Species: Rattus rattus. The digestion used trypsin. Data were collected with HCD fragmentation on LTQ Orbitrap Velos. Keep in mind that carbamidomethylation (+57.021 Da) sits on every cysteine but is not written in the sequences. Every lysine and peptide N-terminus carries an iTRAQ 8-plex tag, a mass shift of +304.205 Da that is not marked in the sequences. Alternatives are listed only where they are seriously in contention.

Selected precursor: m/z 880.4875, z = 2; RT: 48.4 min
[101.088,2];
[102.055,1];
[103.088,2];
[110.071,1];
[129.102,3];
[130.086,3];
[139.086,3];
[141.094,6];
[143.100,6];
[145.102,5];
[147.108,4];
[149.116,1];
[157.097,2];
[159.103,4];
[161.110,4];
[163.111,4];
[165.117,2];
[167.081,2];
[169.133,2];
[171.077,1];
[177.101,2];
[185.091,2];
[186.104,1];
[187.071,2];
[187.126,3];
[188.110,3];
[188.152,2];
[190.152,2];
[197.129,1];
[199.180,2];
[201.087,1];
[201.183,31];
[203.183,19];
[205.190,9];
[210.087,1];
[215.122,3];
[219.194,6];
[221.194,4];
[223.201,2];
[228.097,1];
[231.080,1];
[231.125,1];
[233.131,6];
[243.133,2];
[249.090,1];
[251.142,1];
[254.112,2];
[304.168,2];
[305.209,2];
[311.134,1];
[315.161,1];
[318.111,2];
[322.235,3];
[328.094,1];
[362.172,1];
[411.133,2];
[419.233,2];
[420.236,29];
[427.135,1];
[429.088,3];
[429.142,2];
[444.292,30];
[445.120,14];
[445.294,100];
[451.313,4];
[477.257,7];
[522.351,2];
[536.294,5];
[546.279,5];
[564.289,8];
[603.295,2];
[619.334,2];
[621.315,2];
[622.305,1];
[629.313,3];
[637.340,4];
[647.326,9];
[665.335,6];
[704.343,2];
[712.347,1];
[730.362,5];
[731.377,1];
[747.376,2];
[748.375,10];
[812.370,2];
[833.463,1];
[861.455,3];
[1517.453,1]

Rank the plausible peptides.
* DGSTM(+15.99)LIEAAK (prob. 0.99)

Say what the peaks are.
b1 420.236, b5-CH4SO 748.375, b4-H2O 647.326, b3 564.289, b2 477.257, b4 665.335, a3 536.294, b3-H2O 546.279, y1 451.313, a4 637.340, b6-CH4SO 861.455, b5 812.370, intact tag 305.209, y2 522.351, immonium E 102.055